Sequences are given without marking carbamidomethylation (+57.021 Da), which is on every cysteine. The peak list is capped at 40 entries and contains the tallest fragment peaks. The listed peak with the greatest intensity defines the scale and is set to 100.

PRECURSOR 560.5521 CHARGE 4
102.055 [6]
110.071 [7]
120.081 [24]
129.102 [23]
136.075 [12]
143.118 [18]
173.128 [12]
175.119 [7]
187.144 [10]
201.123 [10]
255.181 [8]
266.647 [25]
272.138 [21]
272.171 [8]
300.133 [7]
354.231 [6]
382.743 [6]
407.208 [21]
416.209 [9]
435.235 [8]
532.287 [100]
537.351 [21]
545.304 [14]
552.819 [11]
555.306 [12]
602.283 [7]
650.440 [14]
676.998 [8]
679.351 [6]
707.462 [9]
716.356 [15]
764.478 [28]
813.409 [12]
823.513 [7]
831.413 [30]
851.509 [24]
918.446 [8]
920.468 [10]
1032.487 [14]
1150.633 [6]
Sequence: [-17.0265]-QIKNNNPFKFLVPPQESQK (about even, 60%)
Fragment assignments: 102.06: immonium E, 120.08: immonium F, 129.10: y1-H2O, 407.21: y7++, 602.28: y5-NH3, 716.36: y6, 813.41: y7

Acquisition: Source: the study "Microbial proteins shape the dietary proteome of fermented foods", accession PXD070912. Sample conditions: material: tempeh; extract: SDS lysate, S-Trap tryptic peptides. The digestion used trypsin. Mass spectrometer: Orbitrap Exploris 480. Fragmentation method: HCD.